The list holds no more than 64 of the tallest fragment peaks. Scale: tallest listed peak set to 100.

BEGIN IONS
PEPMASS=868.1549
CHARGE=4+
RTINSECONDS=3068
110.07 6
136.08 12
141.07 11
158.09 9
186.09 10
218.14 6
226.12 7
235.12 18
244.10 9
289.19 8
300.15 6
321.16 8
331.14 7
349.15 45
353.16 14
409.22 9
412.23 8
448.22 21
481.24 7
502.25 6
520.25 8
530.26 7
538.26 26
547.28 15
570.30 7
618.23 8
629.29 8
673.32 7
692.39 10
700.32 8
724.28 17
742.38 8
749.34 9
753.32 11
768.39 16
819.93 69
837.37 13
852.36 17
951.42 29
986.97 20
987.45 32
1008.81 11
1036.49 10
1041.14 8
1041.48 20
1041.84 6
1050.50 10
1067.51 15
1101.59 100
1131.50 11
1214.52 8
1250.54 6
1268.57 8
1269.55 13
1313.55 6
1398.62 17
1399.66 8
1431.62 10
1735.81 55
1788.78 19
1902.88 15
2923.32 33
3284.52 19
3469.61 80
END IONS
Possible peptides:
- NAYVVPHSESADQVALDIEYHHNM[Oxidation]YASHQK [0.90]
Elemental formula: C151H221N43O50S | Bond coverage: 14 of 29 | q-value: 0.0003 | Order not shown by the fragments: N1-A2, P6-Q13, I18-E19, H22-Y25, A26-S27, H28-K30
Fragment annotation:
m/z 3469.61: precursor+
m/z 349.15: b3+
m/z 2923.32: y25+
m/z 951.42: y15++
m/z 448.22: b4+
m/z 986.97: y16++
m/z 1788.78: y14+
m/z 3284.52: y28+
m/z 1398.62: b13+
m/z 1067.51: y9-CH4SO+
m/z 547.28: b5+
m/z 353.16: internal SHQ
m/z 837.37: y13++
m/z 136.08: imm(Y)
m/z 1131.50: y9+
m/z 1036.49: y17++
m/z 186.09: b2+
m/z 1431.62: y11+
m/z 158.09: a2+
m/z 1268.57: y10+
m/z 321.16: a3+
m/z 412.23: y3+
m/z 1041.14: y27+++
m/z 570.30: y5+
m/z 331.14: b3-H2O+
m/z 530.26: b5-NH3+
m/z 1250.54: y10-H2O+
m/z 110.07: imm(H)

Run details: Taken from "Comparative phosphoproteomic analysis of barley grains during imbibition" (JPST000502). Sample conditions: organism: Hordeum vulgare; strain: Golden Promise; material: embryo; extract: phosphopeptide enrichment (HAMMOC, titania). Proteolytic enzyme: trypsin. Mass spectrometer: TripleTOF 5600.